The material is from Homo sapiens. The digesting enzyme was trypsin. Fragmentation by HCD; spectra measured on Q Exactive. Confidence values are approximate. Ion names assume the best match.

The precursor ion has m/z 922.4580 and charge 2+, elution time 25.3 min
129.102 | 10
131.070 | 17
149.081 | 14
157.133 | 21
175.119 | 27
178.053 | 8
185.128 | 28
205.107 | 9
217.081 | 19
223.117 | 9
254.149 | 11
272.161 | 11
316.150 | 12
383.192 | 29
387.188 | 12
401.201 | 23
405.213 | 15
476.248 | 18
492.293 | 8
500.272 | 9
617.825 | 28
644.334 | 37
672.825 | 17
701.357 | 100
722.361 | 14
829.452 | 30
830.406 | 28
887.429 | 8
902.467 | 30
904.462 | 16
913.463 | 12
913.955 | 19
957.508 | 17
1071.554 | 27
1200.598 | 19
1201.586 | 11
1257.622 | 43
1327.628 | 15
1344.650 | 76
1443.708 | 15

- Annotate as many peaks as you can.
  a2 = 157.133; y1 = 175.119; b2 = 185.128; int. SE = 217.081; b3-18 = 254.149; b3 = 272.161; int. SEV = 316.150; b4-18 = 383.192; b4 = 401.201; y3 = 405.213; y4 = 476.248; b5 = 500.272; b7 = 644.334; y13^2 = 672.825; y7 = 701.357; y14^2 = 722.361; y8 = 829.452; y16^2 = 830.406; precursor-18^2 = 913.463; precursor-17^2 = 913.955; y9 = 957.508; y10 = 1071.554; b12 = 1200.598; y12 = 1257.622; y13-17 = 1327.628; y13 = 1344.650; y14 = 1443.708

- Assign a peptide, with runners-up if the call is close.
    ALSEVSGENQKGPAATER [near certain, 99%]

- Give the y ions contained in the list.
  y1, y3, y4, y7, y8, y9, y10, y12, y13, y14 and y16.

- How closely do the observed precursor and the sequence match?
  The calculated m/z is 922.4609, so the error is -3.1 ppm.

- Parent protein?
  Volume-regulated anion channel subunit LRRC8E (LRRC8E, Q6NSJ5), residues 165 to 182.

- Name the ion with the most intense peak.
  That's y7 at m/z 701.357, in other words the last 7 residues (GPAATER), charge 1+.